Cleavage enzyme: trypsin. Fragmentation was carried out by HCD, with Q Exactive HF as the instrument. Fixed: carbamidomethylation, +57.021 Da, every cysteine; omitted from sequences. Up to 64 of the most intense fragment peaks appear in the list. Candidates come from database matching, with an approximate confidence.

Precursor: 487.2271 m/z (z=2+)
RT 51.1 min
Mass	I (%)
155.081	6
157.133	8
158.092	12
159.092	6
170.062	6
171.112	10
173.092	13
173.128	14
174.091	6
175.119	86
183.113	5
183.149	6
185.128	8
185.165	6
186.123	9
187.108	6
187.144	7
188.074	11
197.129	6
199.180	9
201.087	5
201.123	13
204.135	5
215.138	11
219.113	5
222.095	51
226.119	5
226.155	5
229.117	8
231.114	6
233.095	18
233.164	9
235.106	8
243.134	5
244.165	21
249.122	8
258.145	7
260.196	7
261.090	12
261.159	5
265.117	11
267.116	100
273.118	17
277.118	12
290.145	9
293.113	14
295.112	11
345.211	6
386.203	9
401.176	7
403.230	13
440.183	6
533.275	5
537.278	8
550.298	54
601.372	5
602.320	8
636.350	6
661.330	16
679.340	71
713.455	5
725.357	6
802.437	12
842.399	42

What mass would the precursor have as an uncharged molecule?
972.440 Da, obtained as 2 × (m/z − 1.00728).

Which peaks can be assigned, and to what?
- y1+, 175.119
- y2+, 290.145
- y3+, 403.230
- y4+, 550.298
- y5+, 679.340
- y6+, 842.399
- b2+, 295.112
- y1-NH3+, 158.092
- y2-NH3+, 273.118
- y3-NH3+, 386.203
- y4-NH3+, 533.275
- y5-H2O+, 661.330
- a2+, 267.116
- int(LD-CO), 201.123
- int(LD), 229.117
- int(FL-CO), 233.164
- int(EF-CO), 249.122
- int(FL), 261.159
- int(YE-CO), 265.117
- int(EF), 277.118
- int(YE), 293.113
- int(YEF), 440.183

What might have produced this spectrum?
{"MYEFLDR": 0.99}

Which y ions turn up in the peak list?
y1, y2, y3, y4, y5 and y6.